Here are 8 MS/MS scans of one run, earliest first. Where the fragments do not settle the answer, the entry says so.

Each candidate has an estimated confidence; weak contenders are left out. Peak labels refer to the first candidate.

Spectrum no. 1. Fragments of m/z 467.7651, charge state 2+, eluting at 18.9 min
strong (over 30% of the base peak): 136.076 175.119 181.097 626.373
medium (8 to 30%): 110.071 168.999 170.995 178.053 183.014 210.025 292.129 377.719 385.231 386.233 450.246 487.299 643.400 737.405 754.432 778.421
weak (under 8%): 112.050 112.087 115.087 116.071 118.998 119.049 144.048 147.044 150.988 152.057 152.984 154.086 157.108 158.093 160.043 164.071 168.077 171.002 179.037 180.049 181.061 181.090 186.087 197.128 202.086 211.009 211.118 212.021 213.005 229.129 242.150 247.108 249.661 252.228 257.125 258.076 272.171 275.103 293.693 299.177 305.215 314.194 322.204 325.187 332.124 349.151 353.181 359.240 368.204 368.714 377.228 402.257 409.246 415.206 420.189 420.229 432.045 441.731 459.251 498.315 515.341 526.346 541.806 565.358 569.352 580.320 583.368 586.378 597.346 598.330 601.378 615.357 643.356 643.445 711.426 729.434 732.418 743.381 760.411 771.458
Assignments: 136.08 -> immonium Y; 626.37 -> y6-NH3; 175.12 -> y1; 643.40 -> y6; 386.23 -> y7^2; 292.13 -> b2; 754.43 -> y7-NH3; 377.72 -> y7-NH3^2; 385.23 -> y3-NH3; 112.09 -> immonium R-NH3; 322.20 -> y6^2; 275.10 -> b2-NH3; 498.32 -> y4-NH3; 569.35 -> y5-NH3; 349.15 -> b3; 760.41 -> b7; 771.46 -> y7; 158.09 -> y1-NH3; 586.38 -> y5; 515.34 -> y4; 332.12 -> b3-NH3; 459.25 -> precursor-NH3^2; 402.26 -> y3; 186.09 -> int. QG; 157.11 -> y1-H2O; 257.13 -> int. QGA; 293.69 -> y5^2; 743.38 -> b7-NH3; 242.15 -> int. GAI; 314.19 -> y2-NH3; 420.19 -> b4; 249.66 -> y4-NH3^2; 732.42 -> a7
Call: YQGAIARR
Estimated probability: 0.99

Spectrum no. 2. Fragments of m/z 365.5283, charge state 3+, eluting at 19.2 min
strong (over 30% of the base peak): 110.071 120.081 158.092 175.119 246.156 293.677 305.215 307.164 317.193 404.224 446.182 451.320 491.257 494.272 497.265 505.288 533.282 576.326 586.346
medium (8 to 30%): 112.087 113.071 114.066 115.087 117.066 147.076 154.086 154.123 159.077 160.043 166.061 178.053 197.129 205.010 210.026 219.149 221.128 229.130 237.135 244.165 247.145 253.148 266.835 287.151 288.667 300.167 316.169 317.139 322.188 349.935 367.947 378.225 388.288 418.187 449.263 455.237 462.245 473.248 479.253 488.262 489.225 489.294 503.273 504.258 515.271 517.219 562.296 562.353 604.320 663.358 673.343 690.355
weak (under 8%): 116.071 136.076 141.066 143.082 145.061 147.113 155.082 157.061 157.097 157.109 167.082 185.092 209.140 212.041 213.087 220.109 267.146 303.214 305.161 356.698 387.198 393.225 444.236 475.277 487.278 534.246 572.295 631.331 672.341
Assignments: 175.12 -> y1; 404.22 -> y4; 491.26 -> y5; 317.19 -> y3; 120.08 -> immonium F; 576.33 -> a6; 505.29 -> a5; 533.28 -> b5; 246.16 -> y2; 158.09 -> y1-NH3; 497.27 -> y10^2; 604.32 -> b6; 229.13 -> y2-NH3; 112.09 -> immonium R-NH3; 221.13 -> a2; 462.25 -> b4; 515.27 -> b5-H2O; 488.26 -> y10-H2O^2; 673.34 -> b7-H2O; 690.36 -> y8; 300.17 -> y3-NH3; 473.25 -> y5-H2O; 562.30 -> y6; 157.11 -> y1-H2O; 267.15 -> b5^2; 444.24 -> b4-H2O; 672.34 -> y8-H2O; 387.20 -> y4-NH3
Call: TFRGAASSAAR
Estimated probability: 0.99

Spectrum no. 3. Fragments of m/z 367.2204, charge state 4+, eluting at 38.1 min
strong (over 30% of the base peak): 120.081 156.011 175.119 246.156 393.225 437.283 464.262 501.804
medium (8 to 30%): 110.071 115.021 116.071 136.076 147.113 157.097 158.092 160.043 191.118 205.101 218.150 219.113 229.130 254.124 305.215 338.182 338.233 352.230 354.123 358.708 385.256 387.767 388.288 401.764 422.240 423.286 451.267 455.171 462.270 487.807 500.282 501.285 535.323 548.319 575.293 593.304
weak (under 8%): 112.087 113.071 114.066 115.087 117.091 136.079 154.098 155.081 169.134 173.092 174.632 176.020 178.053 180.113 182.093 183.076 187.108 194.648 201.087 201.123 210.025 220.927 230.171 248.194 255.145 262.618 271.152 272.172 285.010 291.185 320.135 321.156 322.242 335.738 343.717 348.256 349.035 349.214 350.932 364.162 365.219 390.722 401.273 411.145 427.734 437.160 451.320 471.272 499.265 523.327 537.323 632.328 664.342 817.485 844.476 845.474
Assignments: 120.08 -> immonium F; 175.12 -> y1; 393.23 -> y3; 246.16 -> y2; 501.80 -> b6^2; 437.28 -> b5^2; 464.26 -> y4; 401.76 -> b4^2; 352.23 -> b3^2; 305.22 -> tag ion; 158.09 -> y1-NH3; 575.29 -> y5-H2O; 254.12 -> b2-NH3; 229.13 -> y2-NH3; 593.30 -> y5; 343.72 -> b3-NH3^2; 112.09 -> immonium R-NH3; 271.15 -> b2; 664.34 -> y6; 136.08 -> b2^2; 537.32 -> b7^2
Call: NRK(+304.21)VAEAFAR
Estimated probability: 0.99

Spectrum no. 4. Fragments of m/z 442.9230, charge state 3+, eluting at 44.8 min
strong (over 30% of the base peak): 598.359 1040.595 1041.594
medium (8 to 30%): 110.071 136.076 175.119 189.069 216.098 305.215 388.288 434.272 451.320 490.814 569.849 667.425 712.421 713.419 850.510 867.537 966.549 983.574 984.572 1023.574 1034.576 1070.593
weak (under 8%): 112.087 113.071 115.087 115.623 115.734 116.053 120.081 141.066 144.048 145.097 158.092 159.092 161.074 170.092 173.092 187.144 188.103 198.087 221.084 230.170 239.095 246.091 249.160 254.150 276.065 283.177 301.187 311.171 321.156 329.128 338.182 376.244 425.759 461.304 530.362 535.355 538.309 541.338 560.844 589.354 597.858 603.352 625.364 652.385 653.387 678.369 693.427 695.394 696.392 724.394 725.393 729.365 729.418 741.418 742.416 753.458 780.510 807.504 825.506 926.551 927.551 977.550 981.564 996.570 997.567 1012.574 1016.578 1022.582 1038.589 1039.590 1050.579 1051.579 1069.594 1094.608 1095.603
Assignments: 598.36 -> y8^2; 434.27 -> y4^2; 175.12 -> y1; 569.85 -> y7^2; 867.54 -> y4; 850.51 -> y4-NH3; 136.08 -> immonium Y; 189.07 -> b2; 216.10 -> int. GGT; 490.81 -> y5^2; 305.22 -> tag ion; 161.07 -> a2; 589.35 -> y8-H2O^2; 425.76 -> y4-NH3^2; 198.09 -> int. GGT-H2O; 541.34 -> y6^2; 246.09 -> b3; 338.18 -> y2; 329.13 -> b4-H2O; 112.09 -> immonium R-NH3; 158.09 -> y1-NH3; 753.46 -> y3-NH3; 321.16 -> y2-NH3; 693.43 -> int. PK(+304.21)Y; 560.84 -> y7-H2O^2
Call: MGGTLPK(+304.21)YR
Estimated probability: 0.99

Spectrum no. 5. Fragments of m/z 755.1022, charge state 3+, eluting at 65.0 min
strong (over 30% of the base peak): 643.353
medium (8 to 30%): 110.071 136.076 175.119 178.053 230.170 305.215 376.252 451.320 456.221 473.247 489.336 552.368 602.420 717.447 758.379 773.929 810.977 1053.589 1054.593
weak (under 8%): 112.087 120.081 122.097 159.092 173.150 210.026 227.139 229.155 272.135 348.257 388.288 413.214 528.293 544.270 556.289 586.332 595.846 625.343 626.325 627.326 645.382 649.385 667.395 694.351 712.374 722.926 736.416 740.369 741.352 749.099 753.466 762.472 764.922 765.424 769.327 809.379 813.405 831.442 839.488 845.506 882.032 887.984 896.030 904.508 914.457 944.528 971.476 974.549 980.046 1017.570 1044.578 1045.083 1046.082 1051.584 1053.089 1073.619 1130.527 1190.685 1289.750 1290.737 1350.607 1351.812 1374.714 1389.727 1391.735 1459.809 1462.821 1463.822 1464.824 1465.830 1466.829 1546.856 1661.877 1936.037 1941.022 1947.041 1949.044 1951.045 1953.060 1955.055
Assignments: 643.35 -> y6; 758.38 -> y7; 717.45 -> b4; 810.98 -> b9^2; 473.25 -> y4; 175.12 -> y1; 376.25 -> b1; 489.34 -> b2; 456.22 -> y4-NH3; 305.22 -> tag ion; 773.93 -> y11^2; 602.42 -> b3; 974.55 -> b6; 839.49 -> b10^2; 753.47 -> b8^2; 1073.62 -> b7; 740.37 -> y7-H2O; 896.03 -> b11^2; 845.51 -> b5; 765.42 -> y11-NH3^2; 1190.69 -> y8; 1289.75 -> y9; 1661.88 -> y12; 626.33 -> y6-NH3; 586.33 -> y5; 348.26 -> a1; 645.38 -> y9^2; 944.53 -> y14^2; 595.85 -> y8^2; 887.98 -> y13^2; 741.35 -> y7-NH3; 749.10 -> precursor-H2O^3; 831.44 -> y12^2; 112.09 -> immonium R-NH3; 764.92 -> y11-H2O^2; 625.34 -> y6-H2O; 272.14 -> y2-NH3; 1546.86 -> y11
Call: (+304.21)-ALIDQEVK(+304.21)N(+0.98)GIPSNR
Estimated probability: 0.99

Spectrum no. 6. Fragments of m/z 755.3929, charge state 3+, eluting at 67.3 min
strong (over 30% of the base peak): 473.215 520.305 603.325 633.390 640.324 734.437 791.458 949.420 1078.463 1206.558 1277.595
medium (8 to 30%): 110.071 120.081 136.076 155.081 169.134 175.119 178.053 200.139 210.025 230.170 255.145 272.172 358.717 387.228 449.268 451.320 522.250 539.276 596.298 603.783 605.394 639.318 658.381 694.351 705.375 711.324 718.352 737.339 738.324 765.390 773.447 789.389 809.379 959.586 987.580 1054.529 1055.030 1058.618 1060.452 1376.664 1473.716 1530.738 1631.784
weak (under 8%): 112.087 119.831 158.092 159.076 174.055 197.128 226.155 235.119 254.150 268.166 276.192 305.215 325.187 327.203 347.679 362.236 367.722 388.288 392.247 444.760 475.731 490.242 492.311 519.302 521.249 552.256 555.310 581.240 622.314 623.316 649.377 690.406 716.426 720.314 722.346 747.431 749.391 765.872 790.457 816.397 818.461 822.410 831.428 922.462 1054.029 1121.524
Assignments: no assignments
Call: not identified

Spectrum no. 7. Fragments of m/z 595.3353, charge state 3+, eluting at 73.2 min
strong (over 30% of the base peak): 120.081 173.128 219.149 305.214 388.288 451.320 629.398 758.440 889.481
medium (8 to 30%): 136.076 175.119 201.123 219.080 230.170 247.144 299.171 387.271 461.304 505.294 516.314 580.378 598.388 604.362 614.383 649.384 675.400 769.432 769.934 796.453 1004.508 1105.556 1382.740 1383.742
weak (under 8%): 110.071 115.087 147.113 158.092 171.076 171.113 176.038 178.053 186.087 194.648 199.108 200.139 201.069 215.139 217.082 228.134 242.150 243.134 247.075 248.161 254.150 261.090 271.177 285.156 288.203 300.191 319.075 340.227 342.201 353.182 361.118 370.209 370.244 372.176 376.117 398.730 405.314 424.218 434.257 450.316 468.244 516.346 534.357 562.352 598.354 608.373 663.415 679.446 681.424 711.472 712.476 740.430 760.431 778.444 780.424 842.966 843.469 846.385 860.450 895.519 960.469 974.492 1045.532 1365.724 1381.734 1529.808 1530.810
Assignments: 120.08 -> immonium F; 219.15 -> a2; 889.48 -> y7; 305.21 -> tag ion; 629.40 -> y5; 758.44 -> y6; 1004.51 -> y8; 649.38 -> int. K(+304.21)TD; 175.12 -> y1; 769.93 -> y10^2 iso1; 1105.56 -> y9; 516.31 -> y4; 580.38 -> int. FK(+304.21); 769.43 -> y10^2; 247.14 -> b2; 387.27 -> y3; 796.45 -> int. FK(+304.21)TD; 219.08 -> int. DM-CO; 740.43 -> y6-H2O; 261.09 -> int. ME; 217.08 -> int. TD; 271.18 -> y2-NH3; 679.45 -> b3; 843.47 -> y11^2 iso1; 243.13 -> int. EL; 534.36 -> int. K(+304.21)T; 842.97 -> y11^2; 516.35 -> int. K(+304.21)T-H2O; 663.42 -> int. FK(+304.21)T-H2O; 288.20 -> y2; 247.08 -> int. DM; 158.09 -> y1-NH3; 370.24 -> y3-NH3; 760.43 -> y10-H2O^2; 376.12 -> int. DME; 681.42 -> int. FK(+304.21)T; 780.42 -> int. K(+304.21)TDM; 372.18 -> int. ELE; 215.14 -> int. EL-CO; 895.52 -> b5; 342.20 -> int. LEV; 340.23 -> b3^2
Call: VFK(+304.21)TDMELEVLR
Estimated probability: 0.99

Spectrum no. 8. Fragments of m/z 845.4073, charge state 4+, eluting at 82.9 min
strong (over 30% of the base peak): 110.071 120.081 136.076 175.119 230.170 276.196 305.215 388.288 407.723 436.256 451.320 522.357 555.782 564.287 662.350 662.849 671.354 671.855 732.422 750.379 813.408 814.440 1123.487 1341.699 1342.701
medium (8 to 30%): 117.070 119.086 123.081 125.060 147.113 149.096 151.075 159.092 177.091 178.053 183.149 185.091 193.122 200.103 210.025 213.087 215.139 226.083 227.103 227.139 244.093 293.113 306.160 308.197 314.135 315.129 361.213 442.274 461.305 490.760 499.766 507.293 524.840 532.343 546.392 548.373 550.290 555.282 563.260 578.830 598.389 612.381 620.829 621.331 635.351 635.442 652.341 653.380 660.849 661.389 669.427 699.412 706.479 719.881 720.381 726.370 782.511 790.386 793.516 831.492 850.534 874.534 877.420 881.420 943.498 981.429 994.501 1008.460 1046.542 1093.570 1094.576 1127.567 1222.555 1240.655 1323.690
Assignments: 120.08 -> immonium F; 1123.49 -> y9; 175.12 -> y1; 305.22 -> tag ion; 877.42 -> y7; 1008.46 -> y8; 1222.56 -> y10; 790.39 -> y6; 660.85 -> b9^2; 726.37 -> b10^2; 306.16 -> y2; 563.26 -> y4; 652.34 -> b9-NH3^2; 874.53 -> b5; 546.39 -> b2
Call: LK(+304.21)EAQNTC(+57.02)AMLTTFNEVDMSNIQEMR
Estimated probability: 0.90

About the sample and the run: The study's record names Acyrthosiphon pisum and Mus musculus. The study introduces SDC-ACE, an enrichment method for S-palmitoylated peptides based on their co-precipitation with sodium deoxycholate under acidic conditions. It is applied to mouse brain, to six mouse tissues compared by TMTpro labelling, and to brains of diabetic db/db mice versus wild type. Experimental condition: material: tissue membrane protein fraction (pooled TMT mix of six tissues); tmt channels: kidney, heart, brain, liver, brown adipose tissue, white adipose tissue (2 replicates each), tissue mixture; extract: SDC-ACE enriched de-palmitoylated peptides; method: TMTpro labelling, high pH RP fractionation, Orbitrap Exploris 480, HCD; fraction: high pH fraction 04. The protease here was trypsin. For these spectra the fragmentation method was HCD.